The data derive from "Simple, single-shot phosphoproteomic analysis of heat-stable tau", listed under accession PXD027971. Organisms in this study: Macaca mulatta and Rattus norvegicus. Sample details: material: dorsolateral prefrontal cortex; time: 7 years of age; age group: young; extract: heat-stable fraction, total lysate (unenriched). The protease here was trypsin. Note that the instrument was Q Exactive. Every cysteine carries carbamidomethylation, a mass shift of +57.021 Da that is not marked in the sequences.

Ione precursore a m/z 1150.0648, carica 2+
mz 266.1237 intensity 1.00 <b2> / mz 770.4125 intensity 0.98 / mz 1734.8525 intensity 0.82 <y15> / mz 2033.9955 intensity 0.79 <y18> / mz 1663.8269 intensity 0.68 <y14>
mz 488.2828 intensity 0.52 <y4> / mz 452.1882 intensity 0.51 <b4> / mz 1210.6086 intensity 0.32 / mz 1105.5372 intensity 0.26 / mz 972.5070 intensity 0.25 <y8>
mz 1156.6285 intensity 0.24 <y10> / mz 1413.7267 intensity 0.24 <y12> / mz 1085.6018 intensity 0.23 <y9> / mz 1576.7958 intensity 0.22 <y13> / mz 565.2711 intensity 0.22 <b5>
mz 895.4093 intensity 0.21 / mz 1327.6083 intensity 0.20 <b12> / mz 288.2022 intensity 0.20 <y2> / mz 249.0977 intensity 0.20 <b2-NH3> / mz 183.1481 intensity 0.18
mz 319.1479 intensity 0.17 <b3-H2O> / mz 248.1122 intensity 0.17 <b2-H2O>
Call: HQADIASYQEAIQQLDAELR, 99%
Theoretical neutral mass: 2298.1240 Da
Precursor error: -3.9 ppm
Bonds covered: 11 of 19
Observed mass: 2298.115 Da